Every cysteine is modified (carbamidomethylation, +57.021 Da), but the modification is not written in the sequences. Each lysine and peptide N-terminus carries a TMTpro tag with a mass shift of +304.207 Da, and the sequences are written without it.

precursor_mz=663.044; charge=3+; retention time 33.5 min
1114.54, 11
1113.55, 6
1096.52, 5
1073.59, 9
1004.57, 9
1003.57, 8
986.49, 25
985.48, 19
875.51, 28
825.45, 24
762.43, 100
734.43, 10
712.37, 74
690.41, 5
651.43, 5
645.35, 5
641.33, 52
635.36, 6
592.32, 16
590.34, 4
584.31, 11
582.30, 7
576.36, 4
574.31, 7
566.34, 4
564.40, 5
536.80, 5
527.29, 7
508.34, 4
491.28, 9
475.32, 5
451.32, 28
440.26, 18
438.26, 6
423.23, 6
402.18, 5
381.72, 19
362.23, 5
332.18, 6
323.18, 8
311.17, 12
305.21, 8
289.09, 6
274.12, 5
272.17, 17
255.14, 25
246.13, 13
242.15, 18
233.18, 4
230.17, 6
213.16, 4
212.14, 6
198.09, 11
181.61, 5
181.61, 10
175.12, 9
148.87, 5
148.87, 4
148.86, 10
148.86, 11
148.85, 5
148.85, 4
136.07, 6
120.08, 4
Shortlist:
#1 GITNTLEESSSLK - highly likely
PTMs: only the fixed ones; Chemical formula: C73[13C]14H149N17[15N]4O30; Calculated mass: 1986.1130 Da; Explained intensity: 8%; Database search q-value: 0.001; Species: Homo sapiens; Stretches of unproven order: T5-S10
Explained peaks:
451.32,y1
564.40,y2
651.43,y3
362.23,b1
475.32,b2
576.36,b3
690.41,b4
305.21,whole tag

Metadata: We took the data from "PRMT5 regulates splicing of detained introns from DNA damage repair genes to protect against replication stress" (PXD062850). Material from Homo sapiens was analysed. Experimental condition: material: Merkel cell carcinoma cells. Proteins were proteolysed with trypsin. Precursors were fragmented using HCD; instrument: Orbitrap Eclipse.